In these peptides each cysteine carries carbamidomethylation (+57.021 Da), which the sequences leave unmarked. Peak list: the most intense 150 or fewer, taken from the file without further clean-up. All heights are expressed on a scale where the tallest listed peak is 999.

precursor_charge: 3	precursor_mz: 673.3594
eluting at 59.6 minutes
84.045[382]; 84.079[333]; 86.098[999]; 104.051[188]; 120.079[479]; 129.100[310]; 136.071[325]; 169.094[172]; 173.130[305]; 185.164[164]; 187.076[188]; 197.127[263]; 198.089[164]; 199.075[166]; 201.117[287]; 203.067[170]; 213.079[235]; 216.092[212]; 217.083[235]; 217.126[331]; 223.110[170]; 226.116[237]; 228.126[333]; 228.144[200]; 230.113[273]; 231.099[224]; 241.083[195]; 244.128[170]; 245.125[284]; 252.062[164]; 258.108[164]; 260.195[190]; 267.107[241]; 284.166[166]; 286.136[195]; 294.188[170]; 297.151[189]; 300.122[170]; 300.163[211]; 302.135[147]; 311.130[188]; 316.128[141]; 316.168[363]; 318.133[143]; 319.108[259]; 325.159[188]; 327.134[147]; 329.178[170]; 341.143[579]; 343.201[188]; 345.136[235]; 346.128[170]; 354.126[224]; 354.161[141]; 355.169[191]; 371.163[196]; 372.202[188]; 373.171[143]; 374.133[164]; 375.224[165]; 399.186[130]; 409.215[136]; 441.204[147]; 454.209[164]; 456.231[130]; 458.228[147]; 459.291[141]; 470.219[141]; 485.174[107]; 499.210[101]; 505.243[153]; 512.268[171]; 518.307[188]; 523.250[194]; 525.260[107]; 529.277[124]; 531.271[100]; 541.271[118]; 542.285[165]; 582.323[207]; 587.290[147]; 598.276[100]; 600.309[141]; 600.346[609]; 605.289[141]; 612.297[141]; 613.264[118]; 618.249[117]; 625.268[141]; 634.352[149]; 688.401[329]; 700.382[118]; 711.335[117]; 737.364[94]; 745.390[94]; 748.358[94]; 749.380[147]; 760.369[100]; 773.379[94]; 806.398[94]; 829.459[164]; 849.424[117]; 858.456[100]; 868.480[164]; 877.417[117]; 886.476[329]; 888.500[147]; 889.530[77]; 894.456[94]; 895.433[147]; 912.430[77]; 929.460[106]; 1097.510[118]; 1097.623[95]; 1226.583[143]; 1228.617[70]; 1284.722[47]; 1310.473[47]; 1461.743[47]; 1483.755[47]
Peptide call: NTEIFPFAVLGTQPQDLK, 0.90
Mods: none | Molecular formula: C93H144N22O28 | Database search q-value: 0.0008 | From protein: Acyl-[acyl-carrier-protein]--UDP-N-acetylglucosamine O-acyltransferase (lpxA, O25927) | Taxon: Helicobacter pylori | Precursor neutral mass: 2017.056 Da | Stretches of unproven order: N1-E3, P6-F7, A8-L10, T12-Q13, P14-Q15, L17-K18
Annotation: immonium E-H2O (84.045), immonium L/I (86.098), immonium F (120.079), b2-H2O (198.089), b2-NH3 (199.075), y2 (260.195), int PFA (316.168), b3-H2O (327.134), b3 (345.136), y3 (375.224), b4-NH3 (441.204), b4 (458.228), y5-H2O (582.323), b5-H2O (587.290), y5 (600.346), b5 (605.289), y7 (829.459), b7 (849.424), y8 (886.476)

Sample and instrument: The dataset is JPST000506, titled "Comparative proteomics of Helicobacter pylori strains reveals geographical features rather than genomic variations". Recorded for this sample: organism: Helicobacter pylori. The peptides come from proteins digested with trypsin.